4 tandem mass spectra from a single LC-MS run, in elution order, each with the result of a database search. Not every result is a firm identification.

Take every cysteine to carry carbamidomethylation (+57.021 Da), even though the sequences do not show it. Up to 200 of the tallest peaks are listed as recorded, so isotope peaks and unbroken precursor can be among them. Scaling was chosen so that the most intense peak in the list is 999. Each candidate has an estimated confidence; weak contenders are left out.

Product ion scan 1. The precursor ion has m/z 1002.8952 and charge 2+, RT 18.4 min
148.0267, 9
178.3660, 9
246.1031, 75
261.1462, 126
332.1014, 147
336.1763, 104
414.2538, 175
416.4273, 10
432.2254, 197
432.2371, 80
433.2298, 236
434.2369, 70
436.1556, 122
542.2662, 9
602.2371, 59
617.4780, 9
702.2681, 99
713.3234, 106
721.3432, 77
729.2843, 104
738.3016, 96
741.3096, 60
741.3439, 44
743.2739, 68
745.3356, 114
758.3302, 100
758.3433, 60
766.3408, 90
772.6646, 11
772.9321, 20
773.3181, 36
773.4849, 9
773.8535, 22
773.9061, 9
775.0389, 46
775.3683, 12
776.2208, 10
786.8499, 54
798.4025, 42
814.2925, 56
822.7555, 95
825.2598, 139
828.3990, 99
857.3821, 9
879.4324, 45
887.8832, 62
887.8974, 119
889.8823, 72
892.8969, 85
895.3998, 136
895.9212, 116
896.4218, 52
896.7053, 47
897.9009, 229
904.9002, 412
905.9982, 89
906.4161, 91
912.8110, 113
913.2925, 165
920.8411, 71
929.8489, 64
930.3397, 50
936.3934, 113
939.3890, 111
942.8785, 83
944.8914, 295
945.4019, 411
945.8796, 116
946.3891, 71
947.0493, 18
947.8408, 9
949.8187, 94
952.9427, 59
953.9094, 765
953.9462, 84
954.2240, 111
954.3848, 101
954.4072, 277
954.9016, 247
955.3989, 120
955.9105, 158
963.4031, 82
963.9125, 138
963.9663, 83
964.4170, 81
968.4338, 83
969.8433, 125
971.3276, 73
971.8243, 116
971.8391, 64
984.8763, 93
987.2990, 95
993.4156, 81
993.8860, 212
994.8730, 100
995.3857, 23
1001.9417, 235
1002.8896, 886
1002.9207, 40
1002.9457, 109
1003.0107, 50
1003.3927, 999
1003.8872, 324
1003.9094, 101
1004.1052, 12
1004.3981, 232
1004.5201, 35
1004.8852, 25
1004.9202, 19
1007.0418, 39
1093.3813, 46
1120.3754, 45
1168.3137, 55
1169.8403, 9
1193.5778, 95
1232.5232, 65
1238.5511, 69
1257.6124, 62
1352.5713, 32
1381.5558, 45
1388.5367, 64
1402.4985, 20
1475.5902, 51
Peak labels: 432.2254 y4, 743.2739 y7, 702.2681 y12²⁺, 945.4019 y18²⁺, 602.2371 b7, 758.3433 b8, 895.3998 b9, 929.8489 b18²⁺, 1093.3813 y10-NH3, 745.3356 y14-H3PO4²⁺, 936.3934 y18-H2O²⁺, 741.3096 b8-NH3, 1388.5367 b14-H2O, 1475.5902 b15-H3PO4, 738.3016 b15-H3PO4²⁺, 920.8411 b18-H2O²⁺, 953.9094 p-H3PO4²⁺, 993.8860 p-H2O²⁺, 1002.8896 p²⁺, 758.3302 internal-PSRHS(+79.97)L
Likeliest peptide: DGSGTPSRHS(+79.97)LSGSS(+79.97)PGMK
Certainty: 60%
Close rivals: DGSGTPSRHSLS(+79.97)GSS(+79.97)PGMK (15%); DGSGTPSRHS(+79.97)LSGS(+79.97)SPGMK (5%); none of these (20%)

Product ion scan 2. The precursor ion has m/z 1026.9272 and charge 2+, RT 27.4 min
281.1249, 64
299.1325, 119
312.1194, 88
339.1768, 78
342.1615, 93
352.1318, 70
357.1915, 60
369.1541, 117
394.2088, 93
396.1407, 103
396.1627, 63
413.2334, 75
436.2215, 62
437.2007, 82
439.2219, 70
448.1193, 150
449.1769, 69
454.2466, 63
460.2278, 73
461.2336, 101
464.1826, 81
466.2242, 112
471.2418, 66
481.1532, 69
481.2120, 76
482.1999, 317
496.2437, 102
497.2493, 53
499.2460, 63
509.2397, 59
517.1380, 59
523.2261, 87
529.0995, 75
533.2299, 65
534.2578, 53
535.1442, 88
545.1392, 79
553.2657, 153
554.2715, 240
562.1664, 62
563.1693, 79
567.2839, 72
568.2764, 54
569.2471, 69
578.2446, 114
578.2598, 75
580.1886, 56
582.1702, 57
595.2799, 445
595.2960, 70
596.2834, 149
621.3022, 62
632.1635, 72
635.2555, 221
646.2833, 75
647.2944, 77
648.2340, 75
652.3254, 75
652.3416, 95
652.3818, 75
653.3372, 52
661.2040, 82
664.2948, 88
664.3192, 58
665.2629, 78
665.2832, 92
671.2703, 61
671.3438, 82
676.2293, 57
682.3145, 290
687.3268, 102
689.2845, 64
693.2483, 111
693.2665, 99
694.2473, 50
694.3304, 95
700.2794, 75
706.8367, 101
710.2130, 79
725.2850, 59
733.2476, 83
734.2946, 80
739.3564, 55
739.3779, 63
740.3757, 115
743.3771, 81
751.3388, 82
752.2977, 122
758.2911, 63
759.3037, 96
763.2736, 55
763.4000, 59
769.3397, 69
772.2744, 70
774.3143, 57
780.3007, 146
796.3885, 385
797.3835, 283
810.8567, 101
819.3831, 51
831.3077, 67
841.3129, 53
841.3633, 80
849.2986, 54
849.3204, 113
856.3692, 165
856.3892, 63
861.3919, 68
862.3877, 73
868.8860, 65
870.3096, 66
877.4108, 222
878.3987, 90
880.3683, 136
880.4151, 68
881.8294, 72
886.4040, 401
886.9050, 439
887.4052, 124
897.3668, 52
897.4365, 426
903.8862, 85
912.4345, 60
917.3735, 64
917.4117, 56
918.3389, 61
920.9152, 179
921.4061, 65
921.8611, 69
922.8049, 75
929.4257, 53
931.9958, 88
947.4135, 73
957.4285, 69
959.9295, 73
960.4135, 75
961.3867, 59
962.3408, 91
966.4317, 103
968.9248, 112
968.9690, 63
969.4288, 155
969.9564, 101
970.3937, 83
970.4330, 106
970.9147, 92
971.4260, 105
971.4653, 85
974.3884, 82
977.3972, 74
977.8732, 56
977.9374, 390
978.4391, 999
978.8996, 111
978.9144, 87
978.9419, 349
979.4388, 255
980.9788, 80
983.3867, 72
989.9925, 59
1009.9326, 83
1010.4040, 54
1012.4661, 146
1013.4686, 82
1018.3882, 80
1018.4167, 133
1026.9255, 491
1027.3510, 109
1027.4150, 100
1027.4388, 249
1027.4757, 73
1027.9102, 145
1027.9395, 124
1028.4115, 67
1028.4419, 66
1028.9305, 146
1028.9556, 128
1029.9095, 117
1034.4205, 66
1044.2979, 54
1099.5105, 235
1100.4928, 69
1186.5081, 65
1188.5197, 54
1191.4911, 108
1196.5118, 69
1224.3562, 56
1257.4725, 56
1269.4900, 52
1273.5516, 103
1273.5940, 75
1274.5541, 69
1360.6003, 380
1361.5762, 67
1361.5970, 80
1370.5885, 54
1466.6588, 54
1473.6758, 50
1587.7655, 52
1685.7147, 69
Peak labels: 439.2219 y3, 496.2437 y4, 553.2657 y5, 652.3416 y6, 739.3779 y7, 796.3885 y8, 897.4365 y9, 1012.4661 y10, 1099.5105 y11, 1186.5081 y12, 1273.5516 y13, 1360.6003 y14, 1473.6758 y15, 886.4040 y18²⁺, 693.2665 b6, 780.3007 b7, 1257.4725 b12, 880.4151 y9-NH3, 877.4108 y18-H2O²⁺, 920.9152 y19-H3PO4²⁺, 961.3867 y19-NH3²⁺, 281.1249 b3-H3PO4, 448.1193 b4-H2O, 482.1999 b5-H3PO4, 562.1664 b5-H2O, 595.2799 b6-H3PO4, 676.2293 b6-NH3, 682.3145 b7-H3PO4, 763.2736 b7-NH3, 769.3397 b8-H3PO4, 849.3204 b8-H2O, 856.3692 b9-H3PO4, 665.2629 a6, 752.2977 a7, 977.9374 p-H3PO4²⁺, 1018.4167 p-NH3²⁺, 1026.9255 p²⁺, 299.1325 internal-PSN, 499.2460 internal-PSNLS, 497.2493 y4 13C, 596.2834 b6-H3PO4 13C, 886.9050 y18²⁺ 13C, 887.4052 y18²⁺ 13C2, 1013.4686 y10 13C, 1274.5541 y13 13C, 1361.5970 y14 13C
Likeliest peptide: NS(+79.97)PSNLSSSSDTGSVGGTYR
Certainty: 90%
Close rivals: NSPS(+79.97)NLSSSSDTGSVGGTYR (10%)
Modified residues: phosphorylation on S2 | Calculated monoisotopic mass: 2051.8433 Da | Share of listed intensity explained: 35%

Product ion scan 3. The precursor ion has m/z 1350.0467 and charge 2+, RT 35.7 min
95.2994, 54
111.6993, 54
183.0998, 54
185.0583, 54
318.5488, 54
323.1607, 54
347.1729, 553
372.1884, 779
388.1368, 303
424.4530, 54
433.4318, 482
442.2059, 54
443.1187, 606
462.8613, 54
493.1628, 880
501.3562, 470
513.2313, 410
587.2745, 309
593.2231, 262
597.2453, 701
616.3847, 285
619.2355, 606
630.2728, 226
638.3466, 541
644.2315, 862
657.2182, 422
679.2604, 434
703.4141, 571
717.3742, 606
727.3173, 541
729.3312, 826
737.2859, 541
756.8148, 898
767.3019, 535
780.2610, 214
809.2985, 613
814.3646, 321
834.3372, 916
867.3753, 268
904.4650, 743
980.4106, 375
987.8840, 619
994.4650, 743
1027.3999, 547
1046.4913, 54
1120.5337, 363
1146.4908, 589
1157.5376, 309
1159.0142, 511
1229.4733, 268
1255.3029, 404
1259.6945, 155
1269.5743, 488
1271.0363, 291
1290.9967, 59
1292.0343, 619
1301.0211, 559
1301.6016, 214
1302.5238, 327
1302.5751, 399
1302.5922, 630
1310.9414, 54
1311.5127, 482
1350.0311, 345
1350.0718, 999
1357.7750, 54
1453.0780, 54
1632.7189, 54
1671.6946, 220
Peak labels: 347.1729 y3, 593.2231 y5, 737.2859 y7, 834.3372 y8, 372.1884 b4, 867.3753 b9-H2O
Likeliest peptide: AAQTESPAEAPSLTQESS(+79.97)PGSMDGDR
Certainty: 40%
Close rivals: AAQTESPAEAPSLTQES(+79.97)SPGSMDGDR (15%); none of these (45%)

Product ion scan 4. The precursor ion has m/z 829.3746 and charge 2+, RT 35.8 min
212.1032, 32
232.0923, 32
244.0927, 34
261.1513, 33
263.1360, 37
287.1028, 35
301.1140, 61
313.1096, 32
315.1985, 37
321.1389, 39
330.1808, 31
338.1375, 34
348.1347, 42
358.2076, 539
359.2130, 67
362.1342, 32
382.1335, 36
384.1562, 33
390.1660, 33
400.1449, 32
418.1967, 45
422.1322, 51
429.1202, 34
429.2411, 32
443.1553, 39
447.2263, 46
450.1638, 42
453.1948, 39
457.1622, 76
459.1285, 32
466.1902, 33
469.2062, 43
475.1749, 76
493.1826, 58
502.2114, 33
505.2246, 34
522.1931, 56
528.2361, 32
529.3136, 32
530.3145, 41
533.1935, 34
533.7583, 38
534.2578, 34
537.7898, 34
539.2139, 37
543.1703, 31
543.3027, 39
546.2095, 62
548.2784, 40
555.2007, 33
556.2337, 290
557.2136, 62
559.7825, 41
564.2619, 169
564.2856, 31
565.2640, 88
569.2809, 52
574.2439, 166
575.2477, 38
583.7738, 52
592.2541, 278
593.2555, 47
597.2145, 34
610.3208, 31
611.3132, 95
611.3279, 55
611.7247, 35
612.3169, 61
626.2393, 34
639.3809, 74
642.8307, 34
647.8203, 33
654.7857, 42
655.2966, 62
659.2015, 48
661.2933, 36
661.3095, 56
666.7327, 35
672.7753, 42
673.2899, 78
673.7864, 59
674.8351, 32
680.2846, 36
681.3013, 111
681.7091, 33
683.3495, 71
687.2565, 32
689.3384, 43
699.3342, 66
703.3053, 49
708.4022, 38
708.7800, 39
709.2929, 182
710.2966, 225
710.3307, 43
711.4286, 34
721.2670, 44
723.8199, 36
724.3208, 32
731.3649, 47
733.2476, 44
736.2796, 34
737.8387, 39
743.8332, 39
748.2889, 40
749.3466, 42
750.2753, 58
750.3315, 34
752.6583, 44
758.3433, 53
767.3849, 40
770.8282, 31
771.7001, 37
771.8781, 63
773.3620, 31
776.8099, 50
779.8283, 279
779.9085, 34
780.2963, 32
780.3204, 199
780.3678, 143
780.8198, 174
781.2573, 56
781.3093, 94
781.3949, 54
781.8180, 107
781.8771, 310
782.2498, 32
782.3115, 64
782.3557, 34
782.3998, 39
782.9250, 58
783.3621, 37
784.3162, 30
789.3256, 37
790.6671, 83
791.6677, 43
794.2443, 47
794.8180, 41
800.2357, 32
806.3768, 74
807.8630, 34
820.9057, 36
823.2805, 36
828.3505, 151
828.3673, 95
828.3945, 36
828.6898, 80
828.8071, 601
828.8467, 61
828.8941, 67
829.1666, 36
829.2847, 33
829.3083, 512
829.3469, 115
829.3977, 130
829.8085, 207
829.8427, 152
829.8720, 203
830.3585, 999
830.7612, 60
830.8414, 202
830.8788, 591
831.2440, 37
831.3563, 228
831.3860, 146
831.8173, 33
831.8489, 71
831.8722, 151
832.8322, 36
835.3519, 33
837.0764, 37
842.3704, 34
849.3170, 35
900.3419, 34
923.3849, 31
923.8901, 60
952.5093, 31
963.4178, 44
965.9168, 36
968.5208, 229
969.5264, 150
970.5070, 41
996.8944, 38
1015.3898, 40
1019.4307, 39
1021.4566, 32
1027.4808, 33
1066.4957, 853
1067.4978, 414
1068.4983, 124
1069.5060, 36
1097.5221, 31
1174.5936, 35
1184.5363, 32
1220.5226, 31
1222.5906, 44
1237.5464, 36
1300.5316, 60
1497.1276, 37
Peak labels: 261.1513 y2, 358.2076 y3, 639.3809 y6, 806.3768 y7, 1066.4957 y9, 533.7583 y9²⁺, 1222.5906 y11, 493.1826 b6, 592.2541 b7, 1300.5316 b13, 708.4022 y7-H3PO4, 968.5208 y9-H3PO4, 244.0927 b3-H2O, 475.1749 b6-H2O, 574.2439 b7-H2O, 564.2619 a7, 232.0923 internal-SSG, 709.2929 internal-PYS(+79.97)PAI, 359.2130 y3 13C, 534.2578 y9²⁺ 13C, 565.2640 a7 13C, 575.2477 b7-H2O 13C, 593.2555 b7 13C, 969.5264 y9-H3PO4 13C, 1067.4978 y9 13C, 1068.4983 y9 13C2, 1069.5060 y9 13C3
Likeliest peptide: SSSSSGVPYS(+79.97)PAIPNK
Certainty: 90%
Modified residues: phosphorylation on S10 | Calculated monoisotopic mass: 1656.7396 Da | Share of listed intensity explained: 24% | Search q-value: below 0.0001

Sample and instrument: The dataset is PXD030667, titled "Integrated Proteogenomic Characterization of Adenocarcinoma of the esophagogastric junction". Derived from Homo sapiens. The digest was prepared with trypsin. The measurements were made on autoflex.